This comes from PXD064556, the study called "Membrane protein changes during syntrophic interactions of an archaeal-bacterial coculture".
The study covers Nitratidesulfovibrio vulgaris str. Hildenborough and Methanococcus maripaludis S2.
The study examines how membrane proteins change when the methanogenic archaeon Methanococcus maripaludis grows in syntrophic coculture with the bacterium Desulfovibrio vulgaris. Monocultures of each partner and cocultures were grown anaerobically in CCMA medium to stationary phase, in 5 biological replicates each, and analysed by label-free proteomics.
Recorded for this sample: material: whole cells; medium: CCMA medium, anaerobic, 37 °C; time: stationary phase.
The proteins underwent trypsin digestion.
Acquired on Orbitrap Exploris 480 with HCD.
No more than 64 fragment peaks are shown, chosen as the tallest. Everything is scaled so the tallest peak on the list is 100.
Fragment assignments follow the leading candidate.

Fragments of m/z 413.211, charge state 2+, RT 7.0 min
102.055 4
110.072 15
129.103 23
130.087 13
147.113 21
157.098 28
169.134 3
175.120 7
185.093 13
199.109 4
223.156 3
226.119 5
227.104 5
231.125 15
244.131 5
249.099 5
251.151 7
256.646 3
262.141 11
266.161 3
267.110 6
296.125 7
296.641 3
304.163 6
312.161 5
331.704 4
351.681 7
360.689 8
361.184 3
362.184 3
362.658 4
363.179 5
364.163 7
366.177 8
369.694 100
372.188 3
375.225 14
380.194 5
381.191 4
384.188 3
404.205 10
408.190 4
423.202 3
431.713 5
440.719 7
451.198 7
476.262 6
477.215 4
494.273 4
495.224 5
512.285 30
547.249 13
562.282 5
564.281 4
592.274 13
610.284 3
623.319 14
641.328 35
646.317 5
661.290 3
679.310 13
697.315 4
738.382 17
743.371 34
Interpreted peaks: y1 at 147.113, y2 at 262.141, y3 at 375.225, y4 at 512.285, y4^2+ at 256.646, y5 at 641.328, y6 at 738.382, y6^2+ at 369.694, b2 at 185.093, b4 at 451.198, b5 at 564.281, b6 at 679.310, y1-H2O at 129.103, y1-NH3 at 130.087, y2-H2O at 244.131, y4-H2O at 494.273, y5-H2O at 623.319, y5-H2O^2+ at 312.161, y6-H2O^2+ at 360.689, y6-NH3^2+ at 361.184, b3-H2O at 296.125, b6-H2O at 661.290, a2 at 157.098, a4 at 423.202, precursor-H2O^2+ at 404.205, int. PE-CO at 199.109, int. HL-CO at 223.156, int. PE at 227.104, int. EH-H2O at 249.099, int. HL at 251.151, int. EH at 267.110, int. EHL-H2O at 362.184, int. PEH at 364.163, int. HLD at 366.177, int. EHL at 380.194, int. EHLD at 495.224, int. PEHLD at 592.274, immonium E at 102.055, immonium H at 110.072
Peptide: SPEHLDK, 0.99
Theoretical neutral mass: 824.4028 Da; Protein: L-glutamate gamma-semialdehyde dehydrogenase (putA, Q725V6); Species: Nitratidesulfovibrio vulgaris; Observed mass: 824.407 Da; Order not fixed by the main ion series: none